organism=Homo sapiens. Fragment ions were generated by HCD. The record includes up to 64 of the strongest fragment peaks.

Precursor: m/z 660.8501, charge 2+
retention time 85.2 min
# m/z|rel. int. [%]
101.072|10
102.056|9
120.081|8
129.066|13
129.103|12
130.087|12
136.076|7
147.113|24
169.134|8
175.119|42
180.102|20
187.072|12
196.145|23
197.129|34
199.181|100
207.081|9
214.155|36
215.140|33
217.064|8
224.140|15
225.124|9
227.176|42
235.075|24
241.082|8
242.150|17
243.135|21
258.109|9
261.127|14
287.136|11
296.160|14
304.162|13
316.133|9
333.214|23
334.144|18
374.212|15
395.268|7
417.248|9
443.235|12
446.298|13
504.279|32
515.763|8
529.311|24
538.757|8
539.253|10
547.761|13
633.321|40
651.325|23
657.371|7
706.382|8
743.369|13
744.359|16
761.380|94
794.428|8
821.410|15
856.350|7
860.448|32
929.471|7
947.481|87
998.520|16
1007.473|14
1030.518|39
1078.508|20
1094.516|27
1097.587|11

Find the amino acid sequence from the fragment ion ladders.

The precursor sits at m/z 660.8501 with charge 2+, so the neutral mass is 1319.686 Da.

The y-ion series, read from the C-terminus, with a start of 19.018 (water plus a proton):
y1 175.119: +156.101 = R
y2 304.162: +129.043 = E
y3 417.248: +113.086 = L/I
y4 504.279: +87.031 = S
y5 633.321: +129.042 = E
y6 761.380: +128.059 = Q
y7 860.448: +99.068 = V
y8 947.481: +87.033 = S
y9 1094.516: +147.035 = M(+15.99)
Mass difference, last y ion to MH+: 226.18 = possibly L/I + L/I

b series, read from the N-terminus, beginning at a proton (1.007):
b2 227.176: +226.169 = possibly L/I + L/I
b3 374.212: +147.036 = M(+15.99)

From these steps alone: {226.169}M[+15.9949]SVQESLER. Mass does not tell L from I, so L stands for either.

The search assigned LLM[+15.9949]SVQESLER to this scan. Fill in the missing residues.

- LL: calculated 226.168, observed 226.169
Calculated mass 1319.676 Da; observed 1319.686 Da.

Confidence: firm, 99%
Annotated peaks: {"immonium Q": 101.072, "immonium E": 102.056, "y1": 175.119, "a2": 199.181, "int. M[+15.9949]S-CO": 207.081, "int. LE-CO": 215.140, "int. M[+15.9949]S-H2O": 217.064, "int. LE-H2O": 225.124, "b2": 227.176, "int. M[+15.9949]S": 235.075, "int. LE": 243.135, "int. QE": 258.109, "int. LM[+15.9949]": 261.127, "y2-NH3": 287.136, "y2": 304.162, "int. M[+15.9949]SV-H2O": 316.133, "int. M[+15.9949]SV": 334.144, "b3": 374.212, "y3": 417.248, "b4-H2O": 443.235, "y4": 504.279, "y9-CH4SO^2+": 515.763, "y9-H2O^2+": 538.757, "y9-NH3^2+": 539.253, "y9^2+": 547.761, "y5": 633.321, "y6-H2O": 743.369, "y6-NH3": 744.359, "y6": 761.380, "y7": 860.448, "y8-H2O": 929.471, "y8": 947.481, "y9-CH4SO": 1030.518, "y9": 1094.516}